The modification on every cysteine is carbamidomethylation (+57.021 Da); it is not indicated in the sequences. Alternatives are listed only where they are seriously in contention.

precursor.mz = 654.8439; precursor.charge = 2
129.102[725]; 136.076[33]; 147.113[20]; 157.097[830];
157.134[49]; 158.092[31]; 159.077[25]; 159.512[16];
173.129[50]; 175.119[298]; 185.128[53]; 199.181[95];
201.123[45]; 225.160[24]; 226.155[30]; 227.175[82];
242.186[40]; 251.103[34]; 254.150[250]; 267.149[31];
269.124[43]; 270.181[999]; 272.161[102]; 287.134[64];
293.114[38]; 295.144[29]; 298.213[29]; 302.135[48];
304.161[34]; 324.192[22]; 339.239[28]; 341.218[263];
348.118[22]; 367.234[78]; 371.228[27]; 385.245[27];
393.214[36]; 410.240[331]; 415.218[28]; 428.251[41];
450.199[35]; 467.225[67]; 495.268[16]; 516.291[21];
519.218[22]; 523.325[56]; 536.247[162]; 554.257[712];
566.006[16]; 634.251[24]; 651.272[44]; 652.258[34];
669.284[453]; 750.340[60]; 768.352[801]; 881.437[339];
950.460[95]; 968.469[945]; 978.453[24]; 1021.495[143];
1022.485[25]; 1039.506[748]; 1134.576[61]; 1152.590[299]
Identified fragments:
ion	m/z
y1 +R	175.119
y2 +E	304.161
y3 +Y	467.225
y4 +S	554.257
y5 +D	669.284
y6 +V	768.352
y7 +I	881.437
y8 +S	968.469
y9 +A	1039.506
y10 +L	1152.590
b1 +[+43.0058]-I	157.097
b2 +L	270.181
b3 +A	341.218
b4 +S	428.251
b10	1134.576
y1-NH3	158.092
y2-NH3	287.134
y3-NH3	450.199
y4-H2O	536.247
y5-H2O	651.272
y5-NH3	652.258
y6-H2O	750.340
y8-H2O	950.460
y9-H2O	1021.495
y9-NH3	1022.485
b4-H2O	410.240
b5-H2O	523.325
a1	129.102
a2	242.186
int LA-CO	157.134
int AS	159.077
int SI-CO	173.129
int LA	185.128
int SI	201.123
int SY	251.103
int LAS-H2O	254.150
int LAS	272.161
int YE	293.114
int VDS	302.135
int ASIV	371.228
int LASI	385.245
int SIVD	415.218
imm(Y)	136.076
Peptide call: [+43.0058]-ILASIVDSYER (prob. 99%)
Precursor error: +0.9 ppm
Intensity explained: 93%
Backbone bonds with an ion: 10 of 10
Protein: Eukaryotic translation initiation factor 3 subunit F (EIF3F, O00303)
Position in protein: 98-108
Organism: Homo sapiens
Measured neutral mass: 1307.673 Da

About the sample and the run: Origin (species): Homo sapiens. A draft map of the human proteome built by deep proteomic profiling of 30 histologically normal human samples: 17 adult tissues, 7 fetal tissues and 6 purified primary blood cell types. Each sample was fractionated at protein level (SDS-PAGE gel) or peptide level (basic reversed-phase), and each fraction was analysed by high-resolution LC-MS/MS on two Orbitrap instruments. Recorded for this sample: clinical group: histologically normal; time: adult; material: CD4+ T cells; extract: basic reversed-phase peptide fractionation; method: basic reversed-phase fractionation, LTQ Orbitrap Elite; fraction: 16. Fragmentation = HCD.